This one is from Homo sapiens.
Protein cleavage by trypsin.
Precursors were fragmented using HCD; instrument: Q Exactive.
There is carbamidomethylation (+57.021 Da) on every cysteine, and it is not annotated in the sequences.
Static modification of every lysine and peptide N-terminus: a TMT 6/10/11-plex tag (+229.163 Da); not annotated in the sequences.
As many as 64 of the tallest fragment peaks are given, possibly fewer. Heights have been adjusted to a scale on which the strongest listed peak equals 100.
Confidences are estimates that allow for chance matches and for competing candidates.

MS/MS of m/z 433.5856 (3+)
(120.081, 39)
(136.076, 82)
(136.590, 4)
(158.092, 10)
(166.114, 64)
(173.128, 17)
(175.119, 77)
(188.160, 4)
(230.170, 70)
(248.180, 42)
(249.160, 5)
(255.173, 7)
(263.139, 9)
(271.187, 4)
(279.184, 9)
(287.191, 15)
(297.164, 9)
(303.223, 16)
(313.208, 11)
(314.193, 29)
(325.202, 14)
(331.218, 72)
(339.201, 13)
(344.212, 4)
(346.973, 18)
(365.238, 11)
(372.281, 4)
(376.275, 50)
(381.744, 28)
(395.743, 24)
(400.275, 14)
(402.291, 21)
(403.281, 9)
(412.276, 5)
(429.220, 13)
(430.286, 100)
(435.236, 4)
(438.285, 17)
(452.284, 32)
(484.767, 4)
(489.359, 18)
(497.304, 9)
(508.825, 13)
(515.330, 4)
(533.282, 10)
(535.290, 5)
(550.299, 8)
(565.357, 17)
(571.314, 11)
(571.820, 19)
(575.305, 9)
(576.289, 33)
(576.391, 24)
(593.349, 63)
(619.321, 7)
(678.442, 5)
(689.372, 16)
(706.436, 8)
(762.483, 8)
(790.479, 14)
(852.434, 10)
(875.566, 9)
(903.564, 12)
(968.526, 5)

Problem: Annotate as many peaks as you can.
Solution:
m/z 175.119: y1
m/z 166.114: y2++
m/z 297.164: y4++
m/z 435.236: y6++
m/z 484.767: y7++
m/z 331.218: b1
m/z 430.286: b2
m/z 593.349: b3
m/z 706.436: b4
m/z 968.526: b6
m/z 158.092: y1-NH3
m/z 313.208: y2-H2O
m/z 314.193: y2-NH3
m/z 429.220: y3-NH3
m/z 575.305: y4-H2O
m/z 576.289: y4-NH3
m/z 689.372: y5-NH3
m/z 852.434: y6-NH3
m/z 412.276: b2-H2O
m/z 303.223: a1
m/z 402.291: a2
m/z 565.357: a3
m/z 678.442: a4
m/z 263.139: int. VY
m/z 120.081: Imm-F
m/z 136.076: Imm-Y
m/z 230.170: cleaved tag

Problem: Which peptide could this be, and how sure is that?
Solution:
1. TVYLFDRR	0.99

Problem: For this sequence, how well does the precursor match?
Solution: m/z (calc) = 433.5855; error = +0.3 ppm.

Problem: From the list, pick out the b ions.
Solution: b1, b2, b3, b4 and b6.

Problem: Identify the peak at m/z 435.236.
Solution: The peak at m/z 435.236 is assigned to y6++, which represents the last 6 residues (YLFDRR), charge 2+.